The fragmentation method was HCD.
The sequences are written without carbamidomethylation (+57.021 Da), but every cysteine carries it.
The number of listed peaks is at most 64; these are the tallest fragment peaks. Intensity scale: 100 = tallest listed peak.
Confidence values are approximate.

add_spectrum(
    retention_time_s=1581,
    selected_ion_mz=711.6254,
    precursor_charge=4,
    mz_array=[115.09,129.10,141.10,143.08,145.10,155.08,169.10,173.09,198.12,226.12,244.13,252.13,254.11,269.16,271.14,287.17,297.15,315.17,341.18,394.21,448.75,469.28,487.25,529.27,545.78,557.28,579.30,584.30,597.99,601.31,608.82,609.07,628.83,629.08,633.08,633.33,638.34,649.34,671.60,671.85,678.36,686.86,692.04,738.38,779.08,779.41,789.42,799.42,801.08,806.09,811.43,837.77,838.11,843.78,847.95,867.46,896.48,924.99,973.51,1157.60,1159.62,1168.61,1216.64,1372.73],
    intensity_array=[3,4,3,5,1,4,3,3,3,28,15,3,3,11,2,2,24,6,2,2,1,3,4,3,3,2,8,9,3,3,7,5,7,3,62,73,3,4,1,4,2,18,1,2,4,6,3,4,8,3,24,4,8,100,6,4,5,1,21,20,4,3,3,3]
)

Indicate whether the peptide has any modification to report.
No.

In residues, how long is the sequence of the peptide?
Residue count: 28.

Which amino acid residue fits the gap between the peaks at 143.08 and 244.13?
For a gap of 101.05, the match is threonine (T), with residue mass 101.05.

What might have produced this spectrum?
AATAPPSSSKPGPPPQSKPNSSFRPPQK - firm

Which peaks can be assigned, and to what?
469.28 (y4), 1157.60 (y10), 579.30 (y10^2), 1372.73 (y12), 686.86 (y12^2), 799.42 (y14^2), 847.95 (y15^2), 896.48 (y16^2), 597.99 (y16^3), 924.99 (y17^2), 973.51 (y18^2), 649.34 (y18^3), 692.04 (y19^3), 779.08 (y22^3), 1216.64 (y23^2), 811.43 (y23^3), 843.78 (y24^3), 867.46 (y25^3), 143.08 (b2), 244.13 (b3), 315.17 (b4), 633.33 (b20^3), 129.10 (y1-H2O), 678.36 (y12-NH3^2), 226.12 (b3-H2O), 297.15 (b4-H2O), 394.21 (b5-H2O), 115.09 (a2), 287.17 (a4), 141.10 (internal AP-CO), 145.10 (internal AT-CO), 155.08 (internal PG), 169.10 (internal AP), 173.09 (internal AT), 252.13 (internal PGP), 341.18 (internal ATAP), 487.25 (internal PSSSK), 584.30 (internal PPSSSK), 779.41 (y22^3 isotope)

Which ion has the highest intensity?
What appears at m/z 843.78 is y24^3, namely the last 24 residues (PPSSSKPGPPPQSKPNSSFRPPQK), charge 3+.

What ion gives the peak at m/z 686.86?
m/z 686.86: y12^2, the last 12 residues (SKPNSSFRPPQK), charge 2+.

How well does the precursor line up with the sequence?
The deviation from the calculated m/z of 711.6254 is 0.0 ppm.

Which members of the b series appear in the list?
b2, b3, b4 and b20.